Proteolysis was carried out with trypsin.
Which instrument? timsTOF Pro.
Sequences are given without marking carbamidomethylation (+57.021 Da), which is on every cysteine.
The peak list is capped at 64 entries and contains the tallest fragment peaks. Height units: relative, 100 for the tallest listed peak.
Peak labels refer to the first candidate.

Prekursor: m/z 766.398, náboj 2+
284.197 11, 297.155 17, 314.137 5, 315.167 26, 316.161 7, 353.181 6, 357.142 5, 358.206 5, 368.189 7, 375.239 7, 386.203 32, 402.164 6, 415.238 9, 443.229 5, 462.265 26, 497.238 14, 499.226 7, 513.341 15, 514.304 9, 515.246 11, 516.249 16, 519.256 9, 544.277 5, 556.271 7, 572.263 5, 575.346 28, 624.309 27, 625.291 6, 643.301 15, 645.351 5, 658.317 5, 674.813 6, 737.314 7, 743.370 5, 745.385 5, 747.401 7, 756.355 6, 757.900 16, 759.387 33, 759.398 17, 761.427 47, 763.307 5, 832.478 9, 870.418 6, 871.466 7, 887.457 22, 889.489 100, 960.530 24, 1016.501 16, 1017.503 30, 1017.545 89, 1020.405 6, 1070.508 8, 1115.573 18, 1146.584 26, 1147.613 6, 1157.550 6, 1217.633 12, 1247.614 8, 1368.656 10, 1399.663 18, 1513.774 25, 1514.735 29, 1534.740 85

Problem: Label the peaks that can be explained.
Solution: 375.24: y3; 462.27: y4; 575.35: y5; 761.43: y6; 832.48: y7; 889.49: y8; 960.53: y9; 1017.55: y10; 1146.58: y11; 1217.63: y12; 315.17: b3; 386.20: b4; 515.25: b5; 572.26: b6; 643.30: b7; 1070.51: b11; 1157.55: b12; 358.21: y3-NH3; 871.47: y8-H2O; 297.16: b3-H2O; 368.19: b4-H2O; 497.24: b5-H2O; 625.29: b7-H2O; 402.16: internal-SNAE

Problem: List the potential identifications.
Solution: LSNAEGAGAWLSTVR (almost certain)

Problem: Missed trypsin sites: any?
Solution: Count: 0.

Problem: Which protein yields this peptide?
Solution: non-specific protein-tyrosine kinase (CCNA_00163, A0A0H3C4L4), residues 123 to 137.

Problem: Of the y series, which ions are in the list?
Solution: y3, y4, y5, y6, y7, y8, y9, y10, y11 and y12.